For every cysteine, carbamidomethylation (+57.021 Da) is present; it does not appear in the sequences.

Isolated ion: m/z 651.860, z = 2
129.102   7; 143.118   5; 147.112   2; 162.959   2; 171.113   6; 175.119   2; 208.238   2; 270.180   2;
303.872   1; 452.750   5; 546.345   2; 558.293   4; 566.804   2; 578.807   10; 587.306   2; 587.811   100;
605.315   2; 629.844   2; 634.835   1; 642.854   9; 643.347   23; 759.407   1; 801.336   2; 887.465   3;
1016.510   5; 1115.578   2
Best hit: AVVEQTERSRK, 99%
Modified residues: none
Chemical formula: C53H95N19O19
Monoisotopic mass: 1301.7052 Da
Explained intensity: 43%
Neutral mass: 1301.705 Da
Stretches of unproven order: A1-V2, Q5-E7, R8-R10
Assigned peaks: 147.11: y1, 546.35: y4, 452.75: y7++, 566.80: y9++, 171.11: b2, 270.18: b3, 578.81: b10++, 129.10: y1-H2O, 759.41: y6-NH3, 887.47: y7-NH3, 1016.51: y8-NH3, 1115.58: y9-NH3, 558.29: y9-NH3++, 143.12: a2, 642.85: p-H2O++, 643.35: p-NH3++

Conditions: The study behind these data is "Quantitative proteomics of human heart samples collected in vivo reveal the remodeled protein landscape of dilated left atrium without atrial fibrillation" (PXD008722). organism=Homo sapiens. The digest was prepared with trypsin. Instrument: Q Exactive; fragmentation: HCD.